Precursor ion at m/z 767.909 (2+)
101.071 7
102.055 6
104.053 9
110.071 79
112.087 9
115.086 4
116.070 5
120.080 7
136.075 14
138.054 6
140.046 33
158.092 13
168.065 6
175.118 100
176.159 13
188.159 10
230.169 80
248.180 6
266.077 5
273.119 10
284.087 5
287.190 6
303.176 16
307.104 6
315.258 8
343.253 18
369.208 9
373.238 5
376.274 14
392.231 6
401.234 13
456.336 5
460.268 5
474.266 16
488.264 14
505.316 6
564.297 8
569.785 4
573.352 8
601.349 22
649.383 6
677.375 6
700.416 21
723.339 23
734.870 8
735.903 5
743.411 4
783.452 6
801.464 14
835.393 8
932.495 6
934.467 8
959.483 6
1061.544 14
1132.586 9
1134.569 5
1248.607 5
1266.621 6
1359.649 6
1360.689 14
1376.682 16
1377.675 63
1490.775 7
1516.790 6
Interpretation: [+229.1629]-GNSIVTMEALDR, probability 99%
PTMs: a TMT 6/10/11-plex tag on the N-terminus
Explained intensity: 48%
Cleavages seen: 10 of 11
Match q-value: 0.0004
Observed mass: 1533.803 Da
Order taken from the database: L10-D11
Fragment ions: 102.055 (imm E), 104.053 (imm M), 112.087 (imm R-NH3), 158.092 (y1-NH3), 175.118 (y1), 230.169 (intact tag), 273.119 (y2-NH3), 287.190 (b1), 373.238 (a2), 401.234 (b2), 460.268 (a3), 474.266 (y4), 488.264 (b3), 573.352 (a4), 601.349 (b4), 700.416 (b5), 783.452 (b6-H2O), 801.464 (b6), 835.393 (y7), 932.495 (b7), 934.467 (y8), 1061.544 (b8), 1132.586 (b9), 1134.569 (y10), 1248.607 (y11), 1360.689 (b11)

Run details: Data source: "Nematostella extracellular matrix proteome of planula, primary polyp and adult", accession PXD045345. The material is from Nematostella vectensis. Enzymatic digestion was performed using trypsin. Instrument: Q Exactive.